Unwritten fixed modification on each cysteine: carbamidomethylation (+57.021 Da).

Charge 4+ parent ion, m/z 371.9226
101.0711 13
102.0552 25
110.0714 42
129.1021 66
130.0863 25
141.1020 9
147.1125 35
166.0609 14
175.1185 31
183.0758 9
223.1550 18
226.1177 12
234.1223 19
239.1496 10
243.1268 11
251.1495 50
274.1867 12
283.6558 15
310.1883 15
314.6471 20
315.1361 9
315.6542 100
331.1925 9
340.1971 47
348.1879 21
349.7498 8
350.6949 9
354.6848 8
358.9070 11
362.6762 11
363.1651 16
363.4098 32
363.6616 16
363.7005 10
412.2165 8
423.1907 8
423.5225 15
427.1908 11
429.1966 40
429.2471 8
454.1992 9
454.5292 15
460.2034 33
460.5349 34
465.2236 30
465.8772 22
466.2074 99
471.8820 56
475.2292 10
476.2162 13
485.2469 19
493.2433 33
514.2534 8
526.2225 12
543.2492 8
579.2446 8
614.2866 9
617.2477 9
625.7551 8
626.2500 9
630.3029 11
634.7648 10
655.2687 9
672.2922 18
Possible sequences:
1. AQREEEQEHSNK (prob. 0.99)
Modifications: none
Elemental formula: C58H93N21O25
Precursor error: -2.6 ppm
Explained intensity: 32%
From protein: Nucleolar GTP-binding protein 2 (GNL2, Q13823)
Position in protein: 661-672
Protein's organism: Homo sapiens
Matched peaks: 129.1021 (y1-H2O), 471.8820 (y11^3), 110.0714 (Imm-H), 429.1966 (y10^3), 147.1125 (y1), 102.0552 (Imm-E), 130.0863 (y1-NH3), 348.1879 (y3), 234.1223 (b4-H2O^2), 485.2469 (b4), 363.1651 (b6-H2O^2), 101.0711 (Imm-Q), 243.1268 (b4^2), 362.6762 (y6-H2O^2), 427.1908 (b7-H2O^2), 614.2866 (b5), 183.0758 (b2-NH3), 543.2492 (int(QREE))

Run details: Sample organism: Homo sapiens. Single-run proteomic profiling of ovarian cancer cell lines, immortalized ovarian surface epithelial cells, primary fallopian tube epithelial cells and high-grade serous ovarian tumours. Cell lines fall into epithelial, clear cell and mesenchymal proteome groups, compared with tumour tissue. The sample: material: cell line; strain: 59M. Digestion enzyme: trypsin. Ions fragmented via HCD.